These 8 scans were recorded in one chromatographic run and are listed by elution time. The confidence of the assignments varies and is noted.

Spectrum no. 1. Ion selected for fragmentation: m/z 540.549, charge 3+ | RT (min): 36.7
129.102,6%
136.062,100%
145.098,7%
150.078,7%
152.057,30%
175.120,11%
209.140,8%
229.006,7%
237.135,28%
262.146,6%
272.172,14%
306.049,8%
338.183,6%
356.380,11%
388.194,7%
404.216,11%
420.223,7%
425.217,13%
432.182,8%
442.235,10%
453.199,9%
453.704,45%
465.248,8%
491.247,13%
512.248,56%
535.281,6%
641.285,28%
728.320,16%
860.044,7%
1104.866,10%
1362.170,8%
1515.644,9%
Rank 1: HVTSNAS(+79.97)DSESSYR [low, 55%] / HVTS(+79.97)NASDSESSYR [very low, 25%] / HVT(+79.97)SNASDSESSYR [very low, 20%]
Source protein: Disks large homolog 1 (DLG1, Q12959)
Annotated peaks, taking the likeliest candidate:
129.102,6% [?]
136.062,100% [?]
145.098,7% [?]
150.078,7% [?]
152.057,30% [?]
175.120,11% [y1]
209.140,8% [a2]
229.006,7% [?]
237.135,28% [b2]
262.146,6% [?]
272.172,14% [?]
306.049,8% [?]
338.183,6% [b3]
356.380,11% [?]
388.194,7% [?]
404.216,11% [?]
420.223,7% [?]
425.217,13% [b4]
432.182,8% [?]
442.235,10% [?]
453.199,9% [?]
453.704,45% [?]
465.248,8% [?]
491.247,13% [?]
512.248,56% [y4]
535.281,6% [?]
641.285,28% [y5]
728.320,16% [y6]
860.044,7% [?]
1104.866,10% [?]
1362.170,8% [?]
1515.644,9% [?]

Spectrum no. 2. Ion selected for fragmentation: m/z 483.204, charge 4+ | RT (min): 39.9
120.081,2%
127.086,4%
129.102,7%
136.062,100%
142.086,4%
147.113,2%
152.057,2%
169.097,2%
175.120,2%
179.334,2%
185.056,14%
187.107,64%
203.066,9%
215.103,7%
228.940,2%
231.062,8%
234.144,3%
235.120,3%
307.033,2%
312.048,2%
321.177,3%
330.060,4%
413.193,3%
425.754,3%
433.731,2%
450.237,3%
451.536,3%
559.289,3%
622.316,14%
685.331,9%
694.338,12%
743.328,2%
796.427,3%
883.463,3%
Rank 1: DVDDGSGS(+79.97)PHSPHQLSSK [fairly high, 90%] / DVDDGS(+79.97)GSPHSPHQLSSK [very low, 5%]
Formula: C75H117N24O34P; Calculated monoisotopic mass: 1928.7902 Da; Source protein: Serine/threonine-protein kinase WNK1 (WNK1, Q9H4A3)
Annotated peaks, taking the likeliest candidate:
120.081,2% [?]
127.086,4% [?]
129.102,7% [y1-H2O]
136.062,100% [?]
142.086,4% [?]
147.113,2% [y1]
152.057,2% [?]
169.097,2% [?]
175.120,2% [?]
179.334,2% [?]
185.056,14% [?]
187.107,64% [a2]
203.066,9% [?]
215.103,7% [b2]
228.940,2% [?]
231.062,8% [?]
234.144,3% [y2]
235.120,3% [?]
307.033,2% [?]
312.048,2% [?]
321.177,3% [y3]
330.060,4% [?]
413.193,3% [?]
425.754,3% [?]
433.731,2% [?]
450.237,3% [?]
451.536,3% [?]
559.289,3% [y10++]
622.316,14% [y12-H3PO4++]
685.331,9% [?]
694.338,12% [y14-H3PO4++]
743.328,2% [y14++]
796.427,3% [y7]
883.463,3% [y8]

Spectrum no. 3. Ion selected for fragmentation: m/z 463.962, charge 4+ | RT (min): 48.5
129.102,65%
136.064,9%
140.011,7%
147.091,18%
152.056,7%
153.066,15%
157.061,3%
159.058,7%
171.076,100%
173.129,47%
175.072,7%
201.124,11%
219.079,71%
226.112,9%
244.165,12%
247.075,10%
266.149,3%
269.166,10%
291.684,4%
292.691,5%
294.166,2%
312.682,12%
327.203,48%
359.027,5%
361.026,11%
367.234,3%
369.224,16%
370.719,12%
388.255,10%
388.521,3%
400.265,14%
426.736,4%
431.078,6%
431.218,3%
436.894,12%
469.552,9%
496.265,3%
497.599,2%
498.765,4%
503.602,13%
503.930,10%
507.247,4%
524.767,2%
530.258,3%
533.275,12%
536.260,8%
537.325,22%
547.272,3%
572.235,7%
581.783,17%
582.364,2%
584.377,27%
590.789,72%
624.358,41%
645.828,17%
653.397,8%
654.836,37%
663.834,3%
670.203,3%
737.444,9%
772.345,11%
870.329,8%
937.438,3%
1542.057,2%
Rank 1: DMSLKDS(+79.97)GSDLSHRPK [fairly high, 95%]
Formula: C72H122N23O30PS; Calculated monoisotopic mass: 1851.8186 Da; Source protein: Histone acetyltransferase KAT7 (KAT7, O95251)
Annotated peaks:
129.102,65% [y1-H2O]
136.064,9% [?]
140.011,7% [?]
147.091,18% [?]
152.056,7% [?]
153.066,15% [?]
157.061,3% [?]
159.058,7% [?]
171.076,100% [?]
173.129,47% [?]
175.072,7% [?]
201.124,11% [?]
219.079,71% [a2]
226.112,9% [?]
244.165,12% [y2]
247.075,10% [b2]
266.149,3% [?]
269.166,10% [y4++]
291.684,4% [?]
292.691,5% [?]
294.166,2% [?]
312.682,12% [y5++]
327.203,48% [?]
359.027,5% [?]
361.026,11% [?]
367.234,3% [?]
369.224,16% [y6++]
370.719,12% [?]
388.255,10% [?]
388.521,3% [?]
400.265,14% [y3]
426.736,4% [y7++]
431.078,6% [?]
431.218,3% [?]
436.894,12% [?]
469.552,9% [y12+++]
496.265,3% [?]
497.599,2% [?]
498.765,4% [y9++]
503.602,13% [?]
503.930,10% [?]
507.247,4% [y13+++]
524.767,2% [?]
530.258,3% [?]
533.275,12% [y10-H3PO4++]
536.260,8% [y14+++]
537.325,22% [y4]
547.272,3% [?]
572.235,7% [?]
581.783,17% [?]
582.364,2% [?]
584.377,27% [?]
590.789,72% [y11-H3PO4++]
624.358,41% [y5]
645.828,17% [?]
653.397,8% [?]
654.836,37% [y12-H3PO4++]
663.834,3% [?]
670.203,3% [?]
737.444,9% [y6]
772.345,11% [?]
870.329,8% [?]
937.438,3% [?]
1542.057,2% [?]

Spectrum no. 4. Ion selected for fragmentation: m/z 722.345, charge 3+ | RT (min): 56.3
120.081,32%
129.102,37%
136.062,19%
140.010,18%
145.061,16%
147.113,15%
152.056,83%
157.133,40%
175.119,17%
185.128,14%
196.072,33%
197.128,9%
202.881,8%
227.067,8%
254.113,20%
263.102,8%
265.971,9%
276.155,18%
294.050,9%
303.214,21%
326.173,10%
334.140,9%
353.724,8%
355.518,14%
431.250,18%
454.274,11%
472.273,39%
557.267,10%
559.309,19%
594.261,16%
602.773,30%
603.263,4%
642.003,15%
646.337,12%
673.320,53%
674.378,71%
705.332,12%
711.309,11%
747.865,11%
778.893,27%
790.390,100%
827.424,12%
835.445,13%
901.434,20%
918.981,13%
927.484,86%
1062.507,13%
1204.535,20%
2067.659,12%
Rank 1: GSS(+79.97)PSIRPIQGSQGSSSPVEK [high, 98%]
Formula: C86H146N27O36P; Calculated monoisotopic mass: 2164.0161 Da; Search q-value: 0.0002; Source protein: Ubiquitin carboxyl-terminal hydrolase BAP1 (BAP1, Q92560)
Annotated peaks:
120.081,32% [?]
129.102,37% [y1-H2O]
136.062,19% [?]
140.010,18% [?]
145.061,16% [b2]
147.113,15% [y1]
152.056,83% [?]
157.133,40% [?]
175.119,17% [?]
185.128,14% [?]
196.072,33% [?]
197.128,9% [?]
202.881,8% [?]
227.067,8% [?]
254.113,20% [?]
263.102,8% [?]
265.971,9% [?]
276.155,18% [y2]
294.050,9% [b3-H2O]
303.214,21% [?]
326.173,10% [PVE internal]
334.140,9% [?]
353.724,8% [?]
355.518,14% [?]
431.250,18% [?]
454.274,11% [y4-H2O]
472.273,39% [y4]
557.267,10% [?]
559.309,19% [y5]
594.261,16% [?]
602.773,30% [?]
603.263,4% [?]
642.003,15% [?]
646.337,12% [y6]
673.320,53% [?]
674.378,71% [?]
705.332,12% [?]
711.309,11% [?]
747.865,11% [?]
778.893,27% [y15++]
790.390,100% [y8]
827.424,12% [?]
835.445,13% [y16++]
901.434,20% [y9-NH3]
918.981,13% [y18-NH3++]
927.484,86% [y18++]
1062.507,13% [y11]
1204.535,20% [?]
2067.659,12% [?]

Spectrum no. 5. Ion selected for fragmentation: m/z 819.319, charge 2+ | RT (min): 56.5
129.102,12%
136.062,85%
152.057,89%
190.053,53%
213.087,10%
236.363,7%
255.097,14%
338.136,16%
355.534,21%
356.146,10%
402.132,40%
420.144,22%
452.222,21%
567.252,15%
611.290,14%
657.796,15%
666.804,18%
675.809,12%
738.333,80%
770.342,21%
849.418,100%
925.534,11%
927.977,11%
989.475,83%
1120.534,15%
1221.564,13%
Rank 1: (+42.01)-M(+15.99)ETMAS(+79.97)PGKDNYR [high, 99%]
Formula: C63H101N18O27PS2; Calculated monoisotopic mass: 1636.6263 Da; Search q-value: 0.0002; Source protein: Importin subunit alpha-7 (KPNA6, O60684)
Annotated peaks:
129.102,12% [?]
136.062,85% [?]
152.057,89% [?]
190.053,53% [b1]
213.087,10% [?]
236.363,7% [?]
255.097,14% [b2-CH4SO]
338.136,16% [?]
355.534,21% [?]
356.146,10% [b3-CH4SO]
402.132,40% [b3-H2O]
420.144,22% [b3]
452.222,21% [y3]
567.252,15% [y4]
611.290,14% [y11-H3PO4++]
657.796,15% [?]
666.804,18% [?]
675.809,12% [y12-H3PO4++]
738.333,80% [?]
770.342,21% [?]
849.418,100% [y7]
925.534,11% [?]
927.977,11% [?]
989.475,83% [y9-H3PO4]
1120.534,15% [y10-H3PO4]
1221.564,13% [y11-H3PO4]

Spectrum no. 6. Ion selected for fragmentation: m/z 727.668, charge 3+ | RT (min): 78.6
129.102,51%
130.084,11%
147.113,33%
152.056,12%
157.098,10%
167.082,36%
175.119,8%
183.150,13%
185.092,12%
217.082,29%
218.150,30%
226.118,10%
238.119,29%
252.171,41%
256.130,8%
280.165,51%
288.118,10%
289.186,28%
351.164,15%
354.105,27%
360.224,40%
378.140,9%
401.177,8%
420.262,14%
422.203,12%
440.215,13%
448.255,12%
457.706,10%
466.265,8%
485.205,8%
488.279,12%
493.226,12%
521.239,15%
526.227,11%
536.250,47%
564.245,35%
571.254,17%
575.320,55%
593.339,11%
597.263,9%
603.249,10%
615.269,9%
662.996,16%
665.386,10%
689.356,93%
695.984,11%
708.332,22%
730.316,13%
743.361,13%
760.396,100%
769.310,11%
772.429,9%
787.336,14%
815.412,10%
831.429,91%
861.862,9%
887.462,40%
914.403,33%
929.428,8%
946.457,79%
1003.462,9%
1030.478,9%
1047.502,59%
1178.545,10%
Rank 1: VSS(+79.97)PLPSPSAMTDAANSQAAAK [medium, 75%] / VS(+79.97)SPLPSPSAMTDAANSQAAAK [very low, 15%]
Source protein: Transcriptional repressor p66-beta (GATAD2B, Q8WXI9)
Annotated peaks, taking the likeliest candidate:
129.102,51% [y1-H2O]
130.084,11% [y1-NH3]
147.113,33% [y1]
152.056,12% [?]
157.098,10% [PS-CO internal]
167.082,36% [PS-H2O internal]
175.119,8% [?]
183.150,13% [?]
185.092,12% [PS internal]
217.082,29% [TD internal]
218.150,30% [y2]
226.118,10% [?]
238.119,29% [?]
252.171,41% [?]
256.130,8% [b3-H3PO4]
280.165,51% [?]
288.118,10% [TDA internal]
289.186,28% [y3]
351.164,15% [?]
354.105,27% [b3]
360.224,40% [y4]
378.140,9% [S(+79.97)PL internal]
401.177,8% [ANSQ internal]
420.262,14% [?]
422.203,12% [?]
440.215,13% [PSPSA internal]
448.255,12% [?]
457.706,10% [?]
466.265,8% [b5-H3PO4]
485.205,8% [?]
488.279,12% [y5]
493.226,12% [?]
521.239,15% [?]
526.227,11% [?]
536.250,47% [a5]
564.245,35% [b5]
571.254,17% [PSPSAM internal]
575.320,55% [y6]
593.339,11% [?]
597.263,9% [?]
603.249,10% [?]
615.269,9% [?]
662.996,16% [?]
665.386,10% [?]
689.356,93% [y7]
695.984,11% [?]
708.332,22% [y15-H2O++]
730.316,13% [b7-H2O]
743.361,13% [y8-NH3]
760.396,100% [y8]
769.310,11% [?]
772.429,9% [?]
787.336,14% [?]
815.412,10% [?]
831.429,91% [y9]
861.862,9% [?]
887.462,40% [?]
914.403,33% [b9-H2O]
929.428,8% [y10-NH3]
946.457,79% [y10]
1003.462,9% [?]
1030.478,9% [y11-NH3]
1047.502,59% [y11]
1178.545,10% [y12]

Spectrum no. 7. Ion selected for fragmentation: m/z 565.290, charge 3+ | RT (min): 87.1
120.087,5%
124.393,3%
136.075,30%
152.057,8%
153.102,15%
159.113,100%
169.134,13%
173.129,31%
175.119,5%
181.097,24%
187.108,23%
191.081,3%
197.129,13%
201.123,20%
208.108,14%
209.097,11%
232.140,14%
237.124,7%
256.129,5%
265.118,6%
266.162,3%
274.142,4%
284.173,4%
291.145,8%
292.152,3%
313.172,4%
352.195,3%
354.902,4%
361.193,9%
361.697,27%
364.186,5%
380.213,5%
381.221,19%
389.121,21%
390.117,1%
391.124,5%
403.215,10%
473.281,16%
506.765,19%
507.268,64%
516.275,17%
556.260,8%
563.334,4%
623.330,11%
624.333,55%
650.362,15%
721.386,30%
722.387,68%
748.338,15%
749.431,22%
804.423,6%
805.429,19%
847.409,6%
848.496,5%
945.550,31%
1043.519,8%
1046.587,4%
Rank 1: SVSIYTPVVSLS(+79.97)PHK [high, 98%]
Formula: C74H121N18O25P; Calculated monoisotopic mass: 1692.8488 Da; Source protein: Protein Spindly (SPDL1, Q96EA4)
Annotated peaks:
120.087,5% [?]
124.393,3% [?]
136.075,30% [Y immonium]
152.057,8% [?]
153.102,15% [?]
159.113,100% [a2]
169.134,13% [?]
173.129,31% [?]
175.119,5% [?]
181.097,24% [?]
187.108,23% [b2]
191.081,3% [?]
197.129,13% [?]
201.123,20% [?]
208.108,14% [?]
209.097,11% [?]
232.140,14% [?]
237.124,7% [?]
256.129,5% [b3-H2O]
265.118,6% [?]
266.162,3% [y2-H2O]
274.142,4% [b3]
284.173,4% [y2]
291.145,8% [?]
292.152,3% [?]
313.172,4% [?]
352.195,3% [?]
354.902,4% [?]
361.193,9% [?]
361.697,27% [?]
364.186,5% [SIY internal]
380.213,5% [?]
381.221,19% [y3]
389.121,21% [?]
390.117,1% [?]
391.124,5% [?]
403.215,10% [?]
473.281,16% [y9-H3PO4++]
506.765,19% [?]
507.268,64% [?]
516.275,17% [?]
556.260,8% [?]
563.334,4% [y5-H3PO4]
623.330,11% [?]
624.333,55% [?]
650.362,15% [y6-H3PO4]
721.386,30% [?]
722.387,68% [?]
748.338,15% [y6]
749.431,22% [y7-H3PO4]
804.423,6% [?]
805.429,19% [?]
847.409,6% [y7]
848.496,5% [y8-H3PO4]
945.550,31% [y9-H3PO4]
1043.519,8% [y9]
1046.587,4% [y10-H3PO4]

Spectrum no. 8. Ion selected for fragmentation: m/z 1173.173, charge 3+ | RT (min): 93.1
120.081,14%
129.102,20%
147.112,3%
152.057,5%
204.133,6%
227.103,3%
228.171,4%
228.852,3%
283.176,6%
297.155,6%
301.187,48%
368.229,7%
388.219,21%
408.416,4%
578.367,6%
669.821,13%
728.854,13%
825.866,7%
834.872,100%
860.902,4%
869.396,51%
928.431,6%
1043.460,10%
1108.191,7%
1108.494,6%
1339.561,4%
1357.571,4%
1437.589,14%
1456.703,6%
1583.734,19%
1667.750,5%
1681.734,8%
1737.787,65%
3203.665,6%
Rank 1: VKAS(+79.97)PITNDGEDEFVPS(+79.97)DGLDKDEYTFSPGK [fairly high, 85%]
Formula: C147H223N35O61P2; Calculated monoisotopic mass: 3516.4899 Da; Source protein: DNA topoisomerase 2-beta (TOP2B, Q02880)
Annotated peaks:
120.081,14% [F immonium]
129.102,20% [y1-H2O]
147.112,3% [y1]
152.057,5% [?]
204.133,6% [y2]
227.103,3% [?]
228.171,4% [b2]
228.852,3% [?]
283.176,6% [y3-H2O]
297.155,6% [?]
301.187,48% [y3]
368.229,7% [b4-H3PO4]
388.219,21% [y4]
408.416,4% [?]
578.367,6% [b6-H3PO4]
669.821,13% [b13-H3PO4++]
728.854,13% [y13++]
825.866,7% [?]
834.872,100% [?]
860.902,4% [?]
869.396,51% [y16-H3PO4++]
928.431,6% [y8]
1043.460,10% [y9]
1108.191,7% [?]
1108.494,6% [?]
1339.561,4% [?]
1357.571,4% [?]
1437.589,14% [?]
1456.703,6% [y13]
1583.734,19% [?]
1667.750,5% [?]
1681.734,8% [?]
1737.787,65% [y16-H3PO4]
3203.665,6% [?]

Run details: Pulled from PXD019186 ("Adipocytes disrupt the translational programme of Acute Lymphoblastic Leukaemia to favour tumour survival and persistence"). Biological source: Homo sapiens. The study asks how bone marrow adipocytes change the signalling of acute lymphoblastic leukaemia cells. Nalm-6 cells were co-cultured with 3T3-L1 adipocytes or pre-adipocytes for 24 or 72 h, then profiled by label-free phosphoproteomics. There were two biological replicates per condition, each injected twice. Proteolysis was carried out with trypsin. The mass spectrometer used for acquisition was Q Exactive.